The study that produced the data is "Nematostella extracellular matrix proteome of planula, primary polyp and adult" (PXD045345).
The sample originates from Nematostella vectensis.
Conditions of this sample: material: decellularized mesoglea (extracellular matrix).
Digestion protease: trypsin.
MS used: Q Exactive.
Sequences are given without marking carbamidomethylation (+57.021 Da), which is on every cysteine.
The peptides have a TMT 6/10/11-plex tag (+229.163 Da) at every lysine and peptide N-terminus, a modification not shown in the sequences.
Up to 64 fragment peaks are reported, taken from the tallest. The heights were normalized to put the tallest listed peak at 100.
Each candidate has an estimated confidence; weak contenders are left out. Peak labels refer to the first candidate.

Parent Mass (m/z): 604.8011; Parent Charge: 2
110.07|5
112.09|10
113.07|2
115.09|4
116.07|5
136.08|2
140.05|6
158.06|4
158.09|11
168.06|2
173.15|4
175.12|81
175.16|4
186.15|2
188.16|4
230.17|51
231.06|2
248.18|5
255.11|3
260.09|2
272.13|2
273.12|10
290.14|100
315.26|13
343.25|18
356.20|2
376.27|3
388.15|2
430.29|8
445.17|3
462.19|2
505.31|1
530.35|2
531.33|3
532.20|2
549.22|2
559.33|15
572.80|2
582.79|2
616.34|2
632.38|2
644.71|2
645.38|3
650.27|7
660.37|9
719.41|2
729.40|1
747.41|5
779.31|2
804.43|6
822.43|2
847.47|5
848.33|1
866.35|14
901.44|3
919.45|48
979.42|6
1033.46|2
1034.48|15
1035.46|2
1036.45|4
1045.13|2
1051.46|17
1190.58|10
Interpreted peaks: 112.09 -> immonium R-NH3 | 158.09 -> y1-NH3 | 175.12 -> y1 | 230.17 -> tag ion | 231.06 -> DD internal | 260.09 -> SGD internal | 272.13 -> y2-H2O | 273.12 -> y2-NH3 | 290.14 -> y2 | 315.26 -> a1 | 343.25 -> b1 | 388.15 -> y3-NH3 | 430.29 -> b2 | 445.17 -> y4-NH3 | 462.19 -> y4 | 531.33 -> a3 | 532.20 -> y5-NH3 | 549.22 -> y5 | 559.33 -> b3 | 632.38 -> a4 | 650.27 -> y6 | 660.37 -> b4 | 719.41 -> a5 | 729.40 -> b5-H2O | 747.41 -> b5 | 779.31 -> y7 | 804.43 -> b6 | 848.33 -> y8-H2O | 866.35 -> y8 | 901.44 -> b7-H2O | 919.45 -> b7 | 1034.48 -> b8
Possible identities:
1) LSETSGDDR, high, 99%
Calculated monoisotopic mass: 1207.5883 Da | Precursor mass error: -0.6 ppm | Bonds covered: 8 of 8 | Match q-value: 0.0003 | Protein match: Uncharacterized protein (NEMVEDRAFT_v1g248888, A8DV89) | Residues: 108-116 | Organism: Nematostella vectensis | Measured neutral mass: 1207.588 Da